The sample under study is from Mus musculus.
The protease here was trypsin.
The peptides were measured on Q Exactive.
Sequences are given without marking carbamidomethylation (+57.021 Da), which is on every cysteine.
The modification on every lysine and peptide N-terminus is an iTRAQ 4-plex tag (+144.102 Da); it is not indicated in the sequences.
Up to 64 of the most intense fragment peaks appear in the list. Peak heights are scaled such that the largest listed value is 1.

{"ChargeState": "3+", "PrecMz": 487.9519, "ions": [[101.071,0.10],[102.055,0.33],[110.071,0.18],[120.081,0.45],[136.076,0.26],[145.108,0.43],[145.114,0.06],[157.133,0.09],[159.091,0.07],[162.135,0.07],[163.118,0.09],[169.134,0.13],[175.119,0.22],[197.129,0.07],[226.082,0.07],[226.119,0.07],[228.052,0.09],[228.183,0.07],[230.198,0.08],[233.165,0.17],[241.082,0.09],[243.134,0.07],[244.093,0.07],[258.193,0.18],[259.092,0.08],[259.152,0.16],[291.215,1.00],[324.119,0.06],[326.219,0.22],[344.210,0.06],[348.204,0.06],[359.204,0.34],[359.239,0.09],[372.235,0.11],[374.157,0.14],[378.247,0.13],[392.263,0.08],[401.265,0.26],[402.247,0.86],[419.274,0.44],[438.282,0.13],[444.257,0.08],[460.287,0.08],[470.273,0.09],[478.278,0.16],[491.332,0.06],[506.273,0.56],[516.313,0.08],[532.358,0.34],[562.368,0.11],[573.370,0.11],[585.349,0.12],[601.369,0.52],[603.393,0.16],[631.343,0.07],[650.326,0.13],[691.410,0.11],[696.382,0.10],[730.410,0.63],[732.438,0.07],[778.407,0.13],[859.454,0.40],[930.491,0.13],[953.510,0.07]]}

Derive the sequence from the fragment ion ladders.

Since the precursor at m/z 487.9519 has charge 3+, its neutral mass is 1460.834 Da.

Take water plus a proton (19.018) as the start and read the y series from the C-terminus:
y1 291.215: +272.197 = K(+144.10)
y2 419.274: +128.059 = Q
y3 532.358: +113.084 = L/I
y4 603.393: +71.035 = A
y5 732.438: +129.045 = E
Delta (MH+ - last y): 729.40 = a gap of unknown composition

Beginning at a proton (1.007), read the b ions from the N-terminus:
b1 258.193: +257.186 = L/I with the terminal +144.10
b2 359.239: +101.046 = T
b4 601.369: +242.130 = a gap, perhaps E + L/I
b5 730.410: +129.041 = E
b6 859.454: +129.044 = E
b7 930.491: +71.037 = A
End of the b ladder to MH+ - H2O: 513.34 = a gap of unknown composition

The steps fix LT{242.130}EEALQK, where a mass stands for residues that they leave open. Read L as L or I.

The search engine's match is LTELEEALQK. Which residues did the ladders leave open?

EL accounts for the 242.130 gap (calc. 242.127).
The peptide's calculated mass is 1460.833 Da.

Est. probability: 99%
Peak assignments: 291.215 y1 | 419.274 y2 | 532.358 y3 | 603.393 y4 | 732.438 y5 | 258.193 b1 | 359.239 b2 | 601.369 b4 | 730.410 b5 | 859.454 b6 | 930.491 b7 | 401.265 y2-H2O | 402.247 y2-NH3 | 470.273 b3-H2O | 230.198 a1 | 460.287 a3 | 573.370 a4 | 241.082 internal-EE-H2O | 243.134 internal-EL | 259.092 internal-EE | 101.071 immonium Q | 102.055 immonium E | 145.108 intact tag